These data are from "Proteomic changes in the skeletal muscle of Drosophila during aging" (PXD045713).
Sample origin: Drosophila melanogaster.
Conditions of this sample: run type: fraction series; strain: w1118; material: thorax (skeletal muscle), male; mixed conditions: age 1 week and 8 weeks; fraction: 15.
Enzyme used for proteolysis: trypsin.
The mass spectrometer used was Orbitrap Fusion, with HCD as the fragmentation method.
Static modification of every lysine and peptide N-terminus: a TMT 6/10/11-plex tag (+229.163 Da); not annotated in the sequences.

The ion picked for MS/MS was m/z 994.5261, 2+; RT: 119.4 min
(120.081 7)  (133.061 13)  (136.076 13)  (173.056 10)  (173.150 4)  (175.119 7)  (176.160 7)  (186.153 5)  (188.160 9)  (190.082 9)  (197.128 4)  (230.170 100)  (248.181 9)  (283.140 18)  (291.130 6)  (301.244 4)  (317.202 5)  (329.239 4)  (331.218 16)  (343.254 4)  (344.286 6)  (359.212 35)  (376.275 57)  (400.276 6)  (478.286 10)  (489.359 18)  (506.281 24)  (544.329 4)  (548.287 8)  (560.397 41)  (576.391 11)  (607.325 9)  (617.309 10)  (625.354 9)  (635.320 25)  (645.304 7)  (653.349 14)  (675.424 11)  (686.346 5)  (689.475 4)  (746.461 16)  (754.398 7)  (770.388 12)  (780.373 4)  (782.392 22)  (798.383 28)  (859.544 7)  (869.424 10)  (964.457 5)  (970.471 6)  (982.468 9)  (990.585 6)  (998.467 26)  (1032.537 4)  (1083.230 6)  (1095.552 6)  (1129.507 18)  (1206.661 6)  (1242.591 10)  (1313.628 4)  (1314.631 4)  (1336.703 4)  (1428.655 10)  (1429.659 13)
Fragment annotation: {"376.275": "y1 +K", "489.359": "y2 +L", "560.397": "y3 +A", "675.424": "y4 +D", "746.461": "y5 +A", "859.544": "y6 +I", "990.585": "y7 +M", "1206.661": "y9 +SE", "359.212": "b1 +E", "506.281": "b2 +F", "653.349": "b3 +F", "782.392": "b4 +E", "869.424": "b5 +S", "998.467": "b6 +E", "1129.507": "b7 +M", "1242.591": "b8 +I", "1313.628": "b9 +A", "1428.655": "b10 +D", "331.218": "a1", "478.286": "a2", "625.354": "a3", "754.398": "a4", "970.471": "a6", "120.081": "immonium F", "230.170": "intact tag", "1314.631": "b9 isotope", "1429.659": "b10 isotope"}
Best hit: EFFESEMIADALK - 99%
Explained intensity: 62%
Bond coverage: 12 of 12
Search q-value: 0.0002
Stretches of unproven order: none